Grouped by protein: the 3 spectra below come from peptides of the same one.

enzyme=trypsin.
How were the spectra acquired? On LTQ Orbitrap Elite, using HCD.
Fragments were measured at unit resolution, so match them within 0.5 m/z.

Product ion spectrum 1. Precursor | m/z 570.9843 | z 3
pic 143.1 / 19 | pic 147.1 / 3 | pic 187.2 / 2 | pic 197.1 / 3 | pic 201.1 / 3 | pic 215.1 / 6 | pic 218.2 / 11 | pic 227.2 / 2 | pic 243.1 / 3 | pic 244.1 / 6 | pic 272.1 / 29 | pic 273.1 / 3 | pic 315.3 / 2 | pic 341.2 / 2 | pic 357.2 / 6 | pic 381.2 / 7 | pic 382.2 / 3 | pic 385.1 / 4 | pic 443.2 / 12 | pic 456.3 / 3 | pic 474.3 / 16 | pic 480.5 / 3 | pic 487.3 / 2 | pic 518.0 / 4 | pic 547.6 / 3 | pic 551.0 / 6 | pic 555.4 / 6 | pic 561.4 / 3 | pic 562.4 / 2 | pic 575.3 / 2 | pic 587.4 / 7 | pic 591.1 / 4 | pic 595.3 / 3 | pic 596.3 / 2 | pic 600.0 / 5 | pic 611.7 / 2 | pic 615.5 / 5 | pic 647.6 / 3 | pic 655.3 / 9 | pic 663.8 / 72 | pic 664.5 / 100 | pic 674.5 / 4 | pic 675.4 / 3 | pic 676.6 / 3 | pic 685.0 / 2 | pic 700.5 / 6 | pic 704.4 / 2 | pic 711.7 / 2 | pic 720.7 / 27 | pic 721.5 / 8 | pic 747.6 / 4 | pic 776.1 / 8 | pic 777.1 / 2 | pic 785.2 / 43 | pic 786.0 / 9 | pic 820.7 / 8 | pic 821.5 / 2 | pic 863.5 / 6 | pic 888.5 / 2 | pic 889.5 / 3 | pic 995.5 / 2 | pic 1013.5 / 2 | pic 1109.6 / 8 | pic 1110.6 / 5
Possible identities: {"AAEIPEAIRKGIEDAK": "almost certain"}
Ions assigned:
ion	m/z
y1	147.1
y2	218.2
y5	575.3
y10++	551.0
y11++	615.5
y12++	663.8
y12+++	443.2
y13++	720.7
y14++	785.2
y15++	820.7
b2	143.1
b3	272.1
b4	385.1
b14++	747.6
y2-NH3	201.1
y3-H2O	315.3
y14-H2O++	776.1
a3	244.1
y12-H2O++ or y12-NH3++	655.3

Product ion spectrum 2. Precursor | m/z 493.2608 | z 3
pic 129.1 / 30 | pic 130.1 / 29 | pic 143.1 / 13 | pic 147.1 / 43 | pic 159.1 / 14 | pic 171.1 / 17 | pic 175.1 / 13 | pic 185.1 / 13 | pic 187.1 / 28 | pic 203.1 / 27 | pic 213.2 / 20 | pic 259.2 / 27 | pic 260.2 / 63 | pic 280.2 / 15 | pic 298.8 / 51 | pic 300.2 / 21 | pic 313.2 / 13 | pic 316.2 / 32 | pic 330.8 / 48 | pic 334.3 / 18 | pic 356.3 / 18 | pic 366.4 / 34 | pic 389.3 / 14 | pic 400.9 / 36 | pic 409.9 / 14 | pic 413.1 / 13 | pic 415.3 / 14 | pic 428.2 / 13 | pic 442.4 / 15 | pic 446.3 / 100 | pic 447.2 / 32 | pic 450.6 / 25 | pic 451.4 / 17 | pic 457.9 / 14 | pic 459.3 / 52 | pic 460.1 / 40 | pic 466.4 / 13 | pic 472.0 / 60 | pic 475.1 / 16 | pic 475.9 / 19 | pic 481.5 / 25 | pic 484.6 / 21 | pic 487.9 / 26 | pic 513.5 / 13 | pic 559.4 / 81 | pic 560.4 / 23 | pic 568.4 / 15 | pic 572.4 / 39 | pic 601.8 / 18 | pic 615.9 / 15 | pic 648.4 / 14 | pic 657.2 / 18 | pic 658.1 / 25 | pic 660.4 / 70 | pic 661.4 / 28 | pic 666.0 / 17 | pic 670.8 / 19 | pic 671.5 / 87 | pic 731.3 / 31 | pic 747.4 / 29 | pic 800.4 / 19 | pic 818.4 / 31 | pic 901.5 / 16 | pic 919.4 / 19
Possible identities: {"M(ox)QRIDASTLGELK": "almost certain"}
Ions assigned:
ion	m/z
y1	147.1
y2	260.2
y3	389.3
y4	446.3
y5	559.4
y5++	280.2
y6	660.4
y7	747.4
y12++	666.0
b6	731.3
b6++	366.4
b8	919.4
y1-H2O	129.1
b8-H2O	901.5
y6++ or b5++	330.8
y8++ or b7++	409.9
y8 or b7	818.4
y4 M+1	447.2
y5 M+1	560.4
y6 M+1	661.4

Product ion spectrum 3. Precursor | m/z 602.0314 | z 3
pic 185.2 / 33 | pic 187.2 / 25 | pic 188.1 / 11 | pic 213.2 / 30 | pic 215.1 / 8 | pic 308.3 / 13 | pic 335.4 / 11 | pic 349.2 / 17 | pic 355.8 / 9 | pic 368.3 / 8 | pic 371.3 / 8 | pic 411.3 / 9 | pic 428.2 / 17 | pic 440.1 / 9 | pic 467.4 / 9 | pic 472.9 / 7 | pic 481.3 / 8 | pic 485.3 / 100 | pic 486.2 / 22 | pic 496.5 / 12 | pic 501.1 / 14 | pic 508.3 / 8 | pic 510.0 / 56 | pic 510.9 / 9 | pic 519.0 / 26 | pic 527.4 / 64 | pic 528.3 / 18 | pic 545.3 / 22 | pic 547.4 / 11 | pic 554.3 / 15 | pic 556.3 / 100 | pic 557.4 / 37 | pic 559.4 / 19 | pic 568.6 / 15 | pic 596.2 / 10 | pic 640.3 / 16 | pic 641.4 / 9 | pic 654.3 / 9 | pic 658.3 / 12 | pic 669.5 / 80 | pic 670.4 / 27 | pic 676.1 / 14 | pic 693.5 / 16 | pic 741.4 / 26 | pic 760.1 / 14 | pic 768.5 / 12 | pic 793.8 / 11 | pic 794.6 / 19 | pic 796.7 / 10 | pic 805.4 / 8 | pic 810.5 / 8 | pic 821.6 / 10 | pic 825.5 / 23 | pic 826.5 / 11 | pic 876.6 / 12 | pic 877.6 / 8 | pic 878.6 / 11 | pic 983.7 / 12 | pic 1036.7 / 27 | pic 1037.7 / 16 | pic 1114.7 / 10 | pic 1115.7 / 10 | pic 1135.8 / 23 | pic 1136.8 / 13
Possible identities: {"VLIKPAAQGTGVIAGGPVR": "almost certain"}
Ions assigned:
ion	m/z
y3	371.3
y4	428.2
y5	485.3
y6	556.3
y7	669.5
y7++	335.4
y8	768.5
y9	825.5
y11	983.7
y15++	676.1
y17++	796.7
b2	213.2
b7	693.5
b8	821.6
b9	878.6
b9++	440.1
b11	1036.7
b11++	519.0
b12	1135.8
b12++	568.6
y12-H2O++	547.4
b3-H2O	308.3
b11-H2O++	510.0
b12-H2O++	559.4
a2	185.2
b8++ or y4-NH3	411.3
parent-H2O+++	596.2
y5 M+1	486.2
y6 M+1	557.4
y7 M+1	670.4
y9 M+1	826.5
b11 M+1	1037.7
b12 M+1	1136.8

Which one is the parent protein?
Small ribosomal subunit protein uS5 (rpsE, B8I7Z6, Ruminiclostridium cellulolyticum).

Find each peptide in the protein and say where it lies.
MQRIDASTLGELK (1-13), AAEIPEAIRKGIEDAK (54-69), VLIKPAAQGTGVIAGGPVR (95-113).

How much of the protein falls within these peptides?
Coverage 29% (48/167 residues).